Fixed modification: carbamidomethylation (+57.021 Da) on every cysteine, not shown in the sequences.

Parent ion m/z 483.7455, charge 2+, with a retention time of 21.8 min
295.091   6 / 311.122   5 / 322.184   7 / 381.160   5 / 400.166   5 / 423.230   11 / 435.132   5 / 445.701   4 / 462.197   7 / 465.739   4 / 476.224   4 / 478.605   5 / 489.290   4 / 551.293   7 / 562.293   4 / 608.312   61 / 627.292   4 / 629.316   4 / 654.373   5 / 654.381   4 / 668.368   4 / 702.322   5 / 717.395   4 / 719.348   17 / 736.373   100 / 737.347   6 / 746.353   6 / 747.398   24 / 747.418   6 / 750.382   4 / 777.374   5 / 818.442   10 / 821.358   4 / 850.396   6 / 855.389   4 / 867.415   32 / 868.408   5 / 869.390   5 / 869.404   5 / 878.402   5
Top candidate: VMQGQTFR
Est. probability: 99%
Other candidates: none found
Modified residues: none
Calculated mass: 965.4753 Da
Bond coverage: 6 of 7
Taxon: Candidatus Lokiarchaeum
Measured neutral mass: 965.476 Da
Explained peaks: 322.184 is y2 | 423.230 is y3 | 551.293 is y4 | 608.312 is y5 | 627.292 is b6-H2O | 719.348 is y6-NH3 | 736.373 is y6 | 850.396 is y7-NH3 | 867.415 is y7

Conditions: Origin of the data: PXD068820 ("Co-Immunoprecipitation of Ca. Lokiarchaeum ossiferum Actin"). The sample derives from Candidatus Lokiarchaeum ossiferum. The sample: material: formaldehyde-crosslinked cell lysate; treatment: anti-Lokiactin antibody pull-down; extract: immunoprecipitation, on-bead digest. Peptides were produced with trypsin as the protease. Mass spectrometer used: timsTOF HT.